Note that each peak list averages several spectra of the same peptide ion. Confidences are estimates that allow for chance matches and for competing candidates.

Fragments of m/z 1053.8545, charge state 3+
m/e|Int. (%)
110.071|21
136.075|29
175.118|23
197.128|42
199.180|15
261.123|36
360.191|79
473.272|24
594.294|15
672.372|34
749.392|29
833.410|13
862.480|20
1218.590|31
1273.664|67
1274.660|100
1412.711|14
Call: VPYIAQVM(ox)NDAPAVASTDYM(ox)KLFAEQVR [fairly high]
Monoisotopic mass: 3158.5417 Da | Explained intensity: 59% | Bond coverage: 8 of 27 | Protein's organism: Escherichia coli | Order taken from the database: V1-P2, A5-Q6, V7-A11, P12-K21, F23-V27
Fragment assignments:
y1: 175.118
y6: 749.392
y7: 862.480
b2: 197.128
b3: 360.191
b4: 473.272
b6: 672.372
b11: 1218.590
internal PY: 261.123
immonium Y: 136.075

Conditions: The sample comes from Escherichia coli. Fragmentation method: HCD.